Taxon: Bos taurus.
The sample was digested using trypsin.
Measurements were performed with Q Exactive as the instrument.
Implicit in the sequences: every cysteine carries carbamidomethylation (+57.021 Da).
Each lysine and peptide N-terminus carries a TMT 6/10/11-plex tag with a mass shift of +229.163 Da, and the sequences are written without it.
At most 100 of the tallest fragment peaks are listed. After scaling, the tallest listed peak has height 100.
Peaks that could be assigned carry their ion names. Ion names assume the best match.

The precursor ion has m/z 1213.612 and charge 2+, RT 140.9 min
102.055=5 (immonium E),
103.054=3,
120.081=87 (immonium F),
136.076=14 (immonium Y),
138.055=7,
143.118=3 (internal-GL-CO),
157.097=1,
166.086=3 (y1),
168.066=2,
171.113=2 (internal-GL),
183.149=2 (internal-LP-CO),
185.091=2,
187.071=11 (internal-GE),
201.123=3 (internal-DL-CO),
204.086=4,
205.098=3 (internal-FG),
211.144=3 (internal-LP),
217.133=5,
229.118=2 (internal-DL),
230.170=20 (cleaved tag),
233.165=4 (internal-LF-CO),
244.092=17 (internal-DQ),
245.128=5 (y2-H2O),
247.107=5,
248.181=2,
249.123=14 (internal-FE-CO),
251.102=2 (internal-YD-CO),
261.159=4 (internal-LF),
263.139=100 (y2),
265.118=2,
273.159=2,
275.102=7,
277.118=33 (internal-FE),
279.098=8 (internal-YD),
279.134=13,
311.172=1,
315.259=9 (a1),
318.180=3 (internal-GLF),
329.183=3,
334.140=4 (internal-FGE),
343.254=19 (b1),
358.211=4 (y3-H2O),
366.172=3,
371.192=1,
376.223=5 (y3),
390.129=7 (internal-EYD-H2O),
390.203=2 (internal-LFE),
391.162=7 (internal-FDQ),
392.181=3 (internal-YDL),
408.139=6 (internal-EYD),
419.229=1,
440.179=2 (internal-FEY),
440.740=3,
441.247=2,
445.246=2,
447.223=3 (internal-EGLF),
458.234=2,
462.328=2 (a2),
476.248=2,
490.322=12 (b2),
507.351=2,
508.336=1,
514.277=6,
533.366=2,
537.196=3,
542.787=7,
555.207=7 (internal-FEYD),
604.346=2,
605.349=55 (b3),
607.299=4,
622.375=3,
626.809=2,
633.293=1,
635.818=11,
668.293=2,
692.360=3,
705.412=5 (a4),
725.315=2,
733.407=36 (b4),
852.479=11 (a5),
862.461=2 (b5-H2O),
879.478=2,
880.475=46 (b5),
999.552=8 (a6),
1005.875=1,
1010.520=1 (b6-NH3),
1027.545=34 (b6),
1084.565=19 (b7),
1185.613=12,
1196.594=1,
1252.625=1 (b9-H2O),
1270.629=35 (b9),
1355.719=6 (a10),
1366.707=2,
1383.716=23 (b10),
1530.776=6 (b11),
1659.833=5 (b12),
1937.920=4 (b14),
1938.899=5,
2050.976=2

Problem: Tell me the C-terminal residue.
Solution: Phenylalanine, written F.

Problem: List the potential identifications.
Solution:
  LFDQFFGEGLFEYDLLPF (confidence 0.99)

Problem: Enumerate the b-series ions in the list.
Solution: b1, b2, b3, b4, b5, b6, b7, b9, b10, b11, b12 and b14.